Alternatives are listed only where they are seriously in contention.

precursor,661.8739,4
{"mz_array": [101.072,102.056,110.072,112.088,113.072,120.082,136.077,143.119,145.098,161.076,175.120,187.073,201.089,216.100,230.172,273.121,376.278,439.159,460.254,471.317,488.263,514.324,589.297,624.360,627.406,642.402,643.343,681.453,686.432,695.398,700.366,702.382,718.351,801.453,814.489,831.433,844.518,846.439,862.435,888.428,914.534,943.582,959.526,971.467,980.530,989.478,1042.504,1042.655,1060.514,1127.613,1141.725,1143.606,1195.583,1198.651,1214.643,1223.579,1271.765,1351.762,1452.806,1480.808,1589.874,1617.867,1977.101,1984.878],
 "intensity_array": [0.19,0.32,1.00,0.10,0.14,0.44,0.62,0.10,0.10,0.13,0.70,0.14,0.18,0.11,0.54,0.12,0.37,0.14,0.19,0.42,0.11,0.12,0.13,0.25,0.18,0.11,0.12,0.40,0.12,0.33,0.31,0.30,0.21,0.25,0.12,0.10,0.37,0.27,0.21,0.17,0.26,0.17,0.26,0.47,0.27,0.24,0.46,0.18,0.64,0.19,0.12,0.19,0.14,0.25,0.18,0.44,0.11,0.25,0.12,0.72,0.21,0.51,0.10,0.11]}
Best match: [TMT6plex]-GLAPLYVVHGDEHLLVLEAVDR
Conf.: almost certain, 99%
Competing matches: none
Mods: a TMT 6/10/11-plex tag on the N-terminus
Formula: C118[13C]4H195N30[15N]O34
Monoisotopic mass: 2643.4587 Da
Precursor mass error: +2.9 ppm
Source protein: DNA polymerase III subunit delta (holA, Q0K709)
Protein's organism: Cupriavidus necator
Neutral mass: 2643.466 Da
Order not fixed by the main ion series: G1-A3, P4-L5, H9-D11, A19-D21
Assigned peaks:
imm(E) 102.06
imm(H) 110.07
imm(R-NH3) 112.09
imm(Y) 136.08
y1 175.12
cleaved tag 230.17
y2-NH3 273.12
internal-HGDE 439.16
y4 460.25
b3 471.32
y5 589.30
b5 681.45
y6 702.38
y7 801.45
b6 844.52
y8 914.53
b7 943.58
b8 1042.66
b11 1351.76
a12 1452.81
b12 1480.81
a13 1589.87
b13 1617.87

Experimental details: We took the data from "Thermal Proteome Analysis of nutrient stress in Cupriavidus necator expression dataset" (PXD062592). Sample origin: Cupriavidus necator H16. Recorded for this sample: strain: H16; material: cells. Cleavage enzyme: trypsin. Instrument = Q Exactive. The software merged each recognised isotope cluster into one peak at charge 1.